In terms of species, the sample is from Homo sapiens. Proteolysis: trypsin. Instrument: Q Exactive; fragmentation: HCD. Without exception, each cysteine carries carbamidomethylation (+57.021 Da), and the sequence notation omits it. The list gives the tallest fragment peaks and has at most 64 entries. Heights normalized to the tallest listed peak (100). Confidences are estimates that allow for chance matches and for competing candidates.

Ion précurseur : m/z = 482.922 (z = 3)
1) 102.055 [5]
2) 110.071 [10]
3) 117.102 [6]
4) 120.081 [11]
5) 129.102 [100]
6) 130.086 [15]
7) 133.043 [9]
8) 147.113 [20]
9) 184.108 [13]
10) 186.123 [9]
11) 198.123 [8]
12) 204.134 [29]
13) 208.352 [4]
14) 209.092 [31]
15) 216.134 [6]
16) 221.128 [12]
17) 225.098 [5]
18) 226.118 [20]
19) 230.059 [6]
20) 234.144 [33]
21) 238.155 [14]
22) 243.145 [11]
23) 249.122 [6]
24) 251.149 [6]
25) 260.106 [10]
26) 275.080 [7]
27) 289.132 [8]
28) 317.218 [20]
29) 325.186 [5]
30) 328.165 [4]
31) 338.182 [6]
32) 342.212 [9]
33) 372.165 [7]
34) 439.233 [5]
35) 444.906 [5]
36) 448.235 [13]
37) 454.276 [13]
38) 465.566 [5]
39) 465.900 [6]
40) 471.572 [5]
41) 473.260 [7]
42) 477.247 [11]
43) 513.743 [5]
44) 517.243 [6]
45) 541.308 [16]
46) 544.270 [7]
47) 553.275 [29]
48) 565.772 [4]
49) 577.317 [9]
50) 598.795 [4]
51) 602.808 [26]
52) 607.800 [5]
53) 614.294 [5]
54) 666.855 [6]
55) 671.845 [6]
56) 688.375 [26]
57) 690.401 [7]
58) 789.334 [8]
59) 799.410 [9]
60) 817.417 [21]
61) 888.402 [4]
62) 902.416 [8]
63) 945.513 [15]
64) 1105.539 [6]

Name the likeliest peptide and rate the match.
NKVCKEFSHLGK
Assignment confidence: high, 99%

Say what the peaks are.
m/z 102.06: Imm-E
m/z 110.07: Imm-H
m/z 120.08: Imm-F
m/z 129.10: y1-H2O
m/z 130.09: y1-NH3
m/z 133.04: Imm-C(cam)
m/z 147.11: y1
m/z 186.12: y2-H2O
m/z 204.13: y2
m/z 225.10: int SH
m/z 226.12: b2-NH3
m/z 243.15: b2
m/z 251.15: int HL
m/z 260.11: int VC
m/z 289.13: int CK
m/z 317.22: y3
m/z 325.19: b3-NH3
m/z 338.18: int SHL
m/z 342.21: b3
m/z 372.17: int FSH
m/z 444.91: y11+++
m/z 454.28: y4
m/z 473.26: y8++
m/z 477.25: precursor-NH3+++
m/z 517.24: int VCKE
m/z 541.31: y5
m/z 544.27: y9-H2O++
m/z 553.28: y9++
m/z 565.77: b9++
m/z 602.81: y10++
m/z 666.86: y11++
m/z 688.38: y6
m/z 799.41: y7-H2O
m/z 817.42: y7
m/z 945.51: y8
m/z 1105.54: y9